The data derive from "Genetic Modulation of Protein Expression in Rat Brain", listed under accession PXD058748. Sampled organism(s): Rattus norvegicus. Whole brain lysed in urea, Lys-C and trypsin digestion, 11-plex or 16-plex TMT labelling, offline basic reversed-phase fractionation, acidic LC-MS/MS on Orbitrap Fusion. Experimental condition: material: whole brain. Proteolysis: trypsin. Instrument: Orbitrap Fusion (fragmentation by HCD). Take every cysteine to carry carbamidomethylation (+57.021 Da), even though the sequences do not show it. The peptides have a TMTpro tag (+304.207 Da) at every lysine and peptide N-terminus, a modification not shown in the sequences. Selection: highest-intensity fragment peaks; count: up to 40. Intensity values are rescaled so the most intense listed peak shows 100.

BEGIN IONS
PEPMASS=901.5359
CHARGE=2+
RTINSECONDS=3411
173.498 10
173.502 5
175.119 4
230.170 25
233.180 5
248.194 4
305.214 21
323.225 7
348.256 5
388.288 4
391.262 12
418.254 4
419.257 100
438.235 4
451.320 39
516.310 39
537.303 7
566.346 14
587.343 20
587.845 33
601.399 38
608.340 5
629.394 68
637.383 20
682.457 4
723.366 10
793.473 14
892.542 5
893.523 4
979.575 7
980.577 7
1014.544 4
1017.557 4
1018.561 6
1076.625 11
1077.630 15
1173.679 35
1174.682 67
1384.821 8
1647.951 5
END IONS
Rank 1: NPLPPSVGVADK
Estimated probability: 99%
Runners-up: -
Modified residues: only the fixed ones
Elemental formula: C69[13C]14H138N16[15N]4O23
Theoretical neutral mass: 1801.0595 Da
Precursor error: -1.2 ppm
Cleavages seen: 10 of 11
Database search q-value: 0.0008
Protein match: SERPINE1 mRNA-binding protein 1 (Serbp1, Q6AXS5)
Position in protein: 80-91
Taxon: Rattus norvegicus
Measured neutral mass: 1801.057 Da
Order not shown by the fragments: G8-V9
Peaks accounted for: {"305.21": "intact tag", "391.26": "a1", "419.26": "b1", "438.24": "int PPSVG", "451.32": "y1", "516.31": "b2", "537.30": "int PPSVGV", "566.35": "y2", "587.34": "y9(2+)", "601.40": "a3", "629.39": "b3", "637.38": "y3", "793.47": "y5", "892.54": "y6", "979.58": "y7", "980.58": "y7 13C", "1076.63": "y8", "1173.68": "y9"}